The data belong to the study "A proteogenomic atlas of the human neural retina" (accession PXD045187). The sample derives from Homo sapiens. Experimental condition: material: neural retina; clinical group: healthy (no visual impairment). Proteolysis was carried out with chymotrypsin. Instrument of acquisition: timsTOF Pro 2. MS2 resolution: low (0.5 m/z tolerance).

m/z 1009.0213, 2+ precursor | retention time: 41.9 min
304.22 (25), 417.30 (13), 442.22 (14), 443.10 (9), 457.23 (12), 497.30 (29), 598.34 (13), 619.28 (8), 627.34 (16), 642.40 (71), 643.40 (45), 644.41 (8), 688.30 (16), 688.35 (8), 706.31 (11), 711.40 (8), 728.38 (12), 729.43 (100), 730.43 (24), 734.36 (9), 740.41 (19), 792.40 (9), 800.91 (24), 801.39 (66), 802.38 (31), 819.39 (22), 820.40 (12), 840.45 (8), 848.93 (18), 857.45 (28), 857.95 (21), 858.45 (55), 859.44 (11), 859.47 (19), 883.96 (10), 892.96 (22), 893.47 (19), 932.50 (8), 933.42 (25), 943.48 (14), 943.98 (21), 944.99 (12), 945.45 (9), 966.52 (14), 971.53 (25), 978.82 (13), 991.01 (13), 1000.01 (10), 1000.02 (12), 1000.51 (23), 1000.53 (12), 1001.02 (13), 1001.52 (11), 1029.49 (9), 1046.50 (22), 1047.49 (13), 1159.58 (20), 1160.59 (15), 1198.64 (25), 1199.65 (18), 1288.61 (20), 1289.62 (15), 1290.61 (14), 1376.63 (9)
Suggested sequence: SNVSSSGSINLLESPQLATL
Posterior probability: 0.99
Modifications: none; Molecular formula: C85H145N23O33; Mass error: -4.7 ppm; Intensity explained: 56%; Protein's organism: Homo sapiens; Measured neutral mass: 2016.028 Da; Order not fixed by the main ion series: S1-G7, P15-Q16, A18-L20
Peak labels:
304.22 25 y3
417.30 13 y4
442.22 14 n/a
443.10 9 n/a
457.23 12 b5-H2O
497.30 29 n/a
598.34 13 n/a
619.28 8 b7
627.34 16 n/a
642.40 71 y6
643.40 45 n/a
644.41 8 n/a
688.30 16 b8-H2O
688.35 8 n/a
706.31 11 b8
711.40 8 y7-H2O
728.38 12 n/a
729.43 100 y7
730.43 24 y7 isotope
734.36 9 n/a
740.41 19 n/a
792.40 9 n/a
800.91 24 n/a
801.39 66 b9-H2O
802.38 31 b9-H2O isotope
819.39 22 b9
820.40 12 b9 isotope
840.45 8 y8-H2O
848.93 18 n/a
857.45 28 n/a
857.95 21 n/a
858.45 55 y8
859.44 11 y8 isotope
859.47 19 n/a
883.96 10 n/a
892.96 22 n/a
893.47 19 n/a
932.50 8 n/a
933.42 25 b10
943.48 14 n/a
943.98 21 n/a
944.99 12 n/a
945.45 9 n/a
966.52 14 n/a
971.53 25 y9
978.82 13 n/a
991.01 13 n/a
1000.01 10 n/a
1000.02 12 precursor-H2O^2+
1000.51 23 n/a
1000.53 12 n/a
1001.02 13 n/a
1001.52 11 n/a
1029.49 9 b11-NH3
1046.50 22 b11
1047.49 13 b11 isotope
1159.58 20 b12
1160.59 15 b12 isotope
1198.64 25 y11
1199.65 18 y11 isotope
1288.61 20 b13
1289.62 15 b13 isotope
1290.61 14 n/a
1376.63 9 n/a